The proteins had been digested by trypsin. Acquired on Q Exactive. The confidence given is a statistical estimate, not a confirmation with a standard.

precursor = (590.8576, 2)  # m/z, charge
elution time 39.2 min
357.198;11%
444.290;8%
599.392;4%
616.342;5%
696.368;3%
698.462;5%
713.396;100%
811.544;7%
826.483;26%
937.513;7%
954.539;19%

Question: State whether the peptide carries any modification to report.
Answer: No.

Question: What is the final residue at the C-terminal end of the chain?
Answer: Arginine (R)

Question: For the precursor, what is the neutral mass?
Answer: That works out to 1179.701 Da: (m/z − 1.00728) × 2.

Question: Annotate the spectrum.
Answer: y7++ at 357.198, y4 at 444.290, y6 at 616.342, y7-NH3 at 696.368, y7 at 713.396, y8 at 826.483, y9-NH3 at 937.513, y9 at 954.539

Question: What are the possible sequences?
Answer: {"LLQLPGDLVGR": "99%"}

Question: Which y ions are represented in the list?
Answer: y4, y6, y7, y8 and y9.

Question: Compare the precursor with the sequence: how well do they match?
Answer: Theory gives m/z 590.8561; the error is then +2.6 ppm.

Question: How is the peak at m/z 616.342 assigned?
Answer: m/z 616.342 is due to y6, that is, the last 6 residues (GDLVGR), charge 1+.

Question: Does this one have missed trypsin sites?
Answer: Missed cleavages: none.